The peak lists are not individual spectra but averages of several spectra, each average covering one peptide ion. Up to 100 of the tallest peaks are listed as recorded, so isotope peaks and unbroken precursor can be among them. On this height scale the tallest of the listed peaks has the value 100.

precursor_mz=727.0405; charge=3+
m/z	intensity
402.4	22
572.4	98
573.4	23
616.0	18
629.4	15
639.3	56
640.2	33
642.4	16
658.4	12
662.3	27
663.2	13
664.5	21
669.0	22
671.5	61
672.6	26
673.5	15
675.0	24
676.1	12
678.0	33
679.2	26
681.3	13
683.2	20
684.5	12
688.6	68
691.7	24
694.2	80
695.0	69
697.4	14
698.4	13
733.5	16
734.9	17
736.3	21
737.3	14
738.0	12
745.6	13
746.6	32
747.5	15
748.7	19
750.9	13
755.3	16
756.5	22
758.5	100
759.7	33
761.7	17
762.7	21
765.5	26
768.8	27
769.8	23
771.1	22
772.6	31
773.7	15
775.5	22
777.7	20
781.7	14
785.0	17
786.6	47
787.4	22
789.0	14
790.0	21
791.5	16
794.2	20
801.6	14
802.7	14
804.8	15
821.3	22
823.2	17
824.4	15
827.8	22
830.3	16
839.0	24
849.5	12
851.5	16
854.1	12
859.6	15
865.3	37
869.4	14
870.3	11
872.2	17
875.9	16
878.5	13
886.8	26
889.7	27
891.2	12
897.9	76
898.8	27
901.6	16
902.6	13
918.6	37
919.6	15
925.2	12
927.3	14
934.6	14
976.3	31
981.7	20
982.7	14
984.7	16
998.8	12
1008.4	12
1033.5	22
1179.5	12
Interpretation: KYFTVFDYDNQSVGIALAK
Probability correct: 99%
Protein: Plasmepsin II (PMII, Q8I6V3) | Species: Plasmodium falciparum | Residues the ladder does not order: K1-V5, Y8-D9, N10-Q11, G14-I15, A18-K19
Labelled peaks:
- y4, 402.4
- y6, 572.4
- y6+i, 573.4
- b5, 639.3
- y7, 671.5
- y7+i, 672.6
- y13^2, 697.4
- y8, 758.5
- y8+i, 759.7
- y14^2, 771.1
- b6, 786.6
- b6+i, 787.4
- b15^2, 889.7
- b7, 901.6
- b16^2, 925.2
- b17^2, 981.7
- b9, 1179.5

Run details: Organism: Plasmodium falciparum. MS/MS fragmentation: CID. Fragment masses are of low resolution, good to about 0.5 m/z.